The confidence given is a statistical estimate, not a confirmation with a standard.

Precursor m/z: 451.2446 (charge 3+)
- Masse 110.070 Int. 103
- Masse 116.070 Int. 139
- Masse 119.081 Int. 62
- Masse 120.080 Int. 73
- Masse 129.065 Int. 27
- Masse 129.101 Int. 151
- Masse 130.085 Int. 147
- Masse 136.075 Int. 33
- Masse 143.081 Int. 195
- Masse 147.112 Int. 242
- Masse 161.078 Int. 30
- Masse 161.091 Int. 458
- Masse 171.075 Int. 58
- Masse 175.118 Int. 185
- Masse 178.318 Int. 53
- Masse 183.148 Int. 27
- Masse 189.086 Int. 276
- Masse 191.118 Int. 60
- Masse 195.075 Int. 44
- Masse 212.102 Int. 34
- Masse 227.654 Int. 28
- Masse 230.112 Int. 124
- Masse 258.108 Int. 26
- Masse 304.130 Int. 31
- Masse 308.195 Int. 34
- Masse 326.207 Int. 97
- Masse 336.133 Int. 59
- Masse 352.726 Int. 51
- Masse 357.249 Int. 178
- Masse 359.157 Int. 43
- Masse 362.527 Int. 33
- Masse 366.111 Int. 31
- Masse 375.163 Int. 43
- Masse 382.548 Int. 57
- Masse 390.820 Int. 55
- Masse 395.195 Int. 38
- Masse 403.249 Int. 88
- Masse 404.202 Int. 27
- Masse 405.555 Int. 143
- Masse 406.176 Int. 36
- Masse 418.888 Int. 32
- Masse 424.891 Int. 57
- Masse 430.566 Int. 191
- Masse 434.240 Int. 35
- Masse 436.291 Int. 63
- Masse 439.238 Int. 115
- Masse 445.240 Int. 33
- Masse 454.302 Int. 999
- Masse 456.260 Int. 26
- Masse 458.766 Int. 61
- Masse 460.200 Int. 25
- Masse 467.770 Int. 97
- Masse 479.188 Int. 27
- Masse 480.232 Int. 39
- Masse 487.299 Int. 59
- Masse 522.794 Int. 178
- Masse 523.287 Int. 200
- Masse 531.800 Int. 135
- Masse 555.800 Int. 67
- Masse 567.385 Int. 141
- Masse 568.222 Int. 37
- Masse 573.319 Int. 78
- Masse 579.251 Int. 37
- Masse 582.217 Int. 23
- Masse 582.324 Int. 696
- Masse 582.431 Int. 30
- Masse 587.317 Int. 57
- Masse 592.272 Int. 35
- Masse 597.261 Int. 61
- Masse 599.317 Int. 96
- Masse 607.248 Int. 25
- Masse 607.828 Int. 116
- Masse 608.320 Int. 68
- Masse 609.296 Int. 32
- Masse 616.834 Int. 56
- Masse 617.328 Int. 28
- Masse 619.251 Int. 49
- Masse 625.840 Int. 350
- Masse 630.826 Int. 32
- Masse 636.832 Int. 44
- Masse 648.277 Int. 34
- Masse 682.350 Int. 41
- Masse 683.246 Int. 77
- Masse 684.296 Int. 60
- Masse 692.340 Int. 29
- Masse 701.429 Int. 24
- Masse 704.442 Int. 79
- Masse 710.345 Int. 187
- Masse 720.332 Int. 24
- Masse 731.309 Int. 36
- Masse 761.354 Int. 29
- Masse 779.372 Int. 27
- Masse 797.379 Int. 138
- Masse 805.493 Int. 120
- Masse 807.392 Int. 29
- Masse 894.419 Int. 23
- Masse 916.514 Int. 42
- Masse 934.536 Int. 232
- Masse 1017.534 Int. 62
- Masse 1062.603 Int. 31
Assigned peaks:
  147.112 y1
  357.249 y3
  454.302 y4
  227.654 y4++
  567.385 y5
  704.442 y6
  352.726 y6++
  805.493 y7
  403.249 y7++
  934.536 y8
  467.770 y8++
  531.800 y9++
  582.324 y10++
  625.840 y11++
  189.086 b2
  648.277 b6
  129.101 y1-H2O
  130.085 y1-NH3
  436.291 y4-H2O
  916.514 y8-H2O
  458.766 y8-H2O++
  522.794 y9-H2O++
  523.287 y9-NH3++
  573.319 y10-H2O++
  616.834 y11-H2O++
  617.328 y11-NH3++
  171.075 b2-H2O
  161.091 a2
  445.240 p-H2O+++
  212.102 internal-TQ-H2O
  230.112 internal-TQ
  258.108 internal-QE
  308.195 internal-LPP
  359.157 internal-TQE
  460.200 internal-TQET
  110.070 imm H
Candidate: TSTQETHLPPLK (secure, 99%)
Modified residues: none; Chemical formula: C59H98N16O20; Theoretical neutral mass: 1350.7143 Da; Error: -1.7 ppm; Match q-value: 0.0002; Source protein: Proteophosphoglycan ppg4 (FGENESH: predicted gene_5.406, A0A0K3CEM5); Organism: Rhodotorula toruloides; Neutral mass: 1350.712 Da

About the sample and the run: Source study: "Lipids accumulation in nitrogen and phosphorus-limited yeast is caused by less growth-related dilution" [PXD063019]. Species in the dataset: Yarrowia lipolytica and Rhodotorula toruloides. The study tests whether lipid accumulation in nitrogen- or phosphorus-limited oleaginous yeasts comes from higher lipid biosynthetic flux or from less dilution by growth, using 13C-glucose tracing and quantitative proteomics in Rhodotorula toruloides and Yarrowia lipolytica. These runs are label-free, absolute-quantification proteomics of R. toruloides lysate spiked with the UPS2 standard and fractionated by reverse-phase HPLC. The sample: strain: IFO0880; material: cells; method: label-free data-dependent acquisition, Orbitrap Fusion Lumos. Peptides were generated by digestion with trypsin. Fragmentation was done with HCD.